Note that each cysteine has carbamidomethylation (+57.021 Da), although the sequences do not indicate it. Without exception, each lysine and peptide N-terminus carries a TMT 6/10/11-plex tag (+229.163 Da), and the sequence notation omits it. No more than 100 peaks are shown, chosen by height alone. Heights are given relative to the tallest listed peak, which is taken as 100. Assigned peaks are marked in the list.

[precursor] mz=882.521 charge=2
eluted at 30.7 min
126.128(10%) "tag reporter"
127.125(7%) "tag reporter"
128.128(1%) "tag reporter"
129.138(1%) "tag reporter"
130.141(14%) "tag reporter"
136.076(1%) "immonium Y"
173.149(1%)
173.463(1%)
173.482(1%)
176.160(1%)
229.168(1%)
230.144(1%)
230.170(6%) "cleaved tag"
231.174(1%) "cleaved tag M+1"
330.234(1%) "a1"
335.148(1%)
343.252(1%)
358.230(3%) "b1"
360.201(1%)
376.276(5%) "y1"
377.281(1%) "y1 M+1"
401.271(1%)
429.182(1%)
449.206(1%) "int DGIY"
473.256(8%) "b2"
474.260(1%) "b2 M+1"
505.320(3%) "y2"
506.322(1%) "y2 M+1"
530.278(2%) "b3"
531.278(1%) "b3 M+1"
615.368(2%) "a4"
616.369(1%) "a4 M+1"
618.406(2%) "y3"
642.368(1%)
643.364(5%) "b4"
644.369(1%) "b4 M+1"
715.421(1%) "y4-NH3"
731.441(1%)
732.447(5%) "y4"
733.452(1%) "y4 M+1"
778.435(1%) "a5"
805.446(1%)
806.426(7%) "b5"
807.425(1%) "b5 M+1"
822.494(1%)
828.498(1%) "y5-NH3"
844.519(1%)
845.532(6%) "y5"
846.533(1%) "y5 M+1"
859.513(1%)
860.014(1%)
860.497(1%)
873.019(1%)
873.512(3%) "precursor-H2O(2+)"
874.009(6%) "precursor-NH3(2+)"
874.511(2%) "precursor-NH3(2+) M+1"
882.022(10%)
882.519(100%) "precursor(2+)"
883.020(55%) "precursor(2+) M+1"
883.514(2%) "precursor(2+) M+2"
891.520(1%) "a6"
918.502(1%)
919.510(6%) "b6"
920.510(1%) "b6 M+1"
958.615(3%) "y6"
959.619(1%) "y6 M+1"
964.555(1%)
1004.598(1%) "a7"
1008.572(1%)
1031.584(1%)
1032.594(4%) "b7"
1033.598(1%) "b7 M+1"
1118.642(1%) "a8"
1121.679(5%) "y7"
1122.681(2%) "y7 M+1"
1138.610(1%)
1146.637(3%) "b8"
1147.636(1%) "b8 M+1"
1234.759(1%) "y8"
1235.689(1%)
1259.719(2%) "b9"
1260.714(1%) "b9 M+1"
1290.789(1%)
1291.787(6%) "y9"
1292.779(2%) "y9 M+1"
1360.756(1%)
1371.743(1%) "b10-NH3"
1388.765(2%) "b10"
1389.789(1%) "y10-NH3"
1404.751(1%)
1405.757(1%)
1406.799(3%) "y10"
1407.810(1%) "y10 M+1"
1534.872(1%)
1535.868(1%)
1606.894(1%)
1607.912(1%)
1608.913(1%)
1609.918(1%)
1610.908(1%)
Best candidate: QDGIYIINLEK 99%
Share of listed intensity explained: 92% | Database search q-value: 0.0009 | Protein: Small ribosomal subunit protein uS2 (CHLREDRAFT_126059, A8IB25) | Position in protein: 38-48 | Observed mass: 1763.027 Da | Residues whose order the peaks leave open: none

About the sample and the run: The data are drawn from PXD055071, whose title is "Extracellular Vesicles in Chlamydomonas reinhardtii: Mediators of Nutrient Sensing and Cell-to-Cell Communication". The sample comes from Chlamydomonas reinhardtii. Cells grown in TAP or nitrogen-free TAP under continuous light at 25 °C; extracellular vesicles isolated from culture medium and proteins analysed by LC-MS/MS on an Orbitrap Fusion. Sample conditions: material: extracellular vesicles from culture medium. The digestion used trypsin. Measured on Orbitrap Fusion (HCD).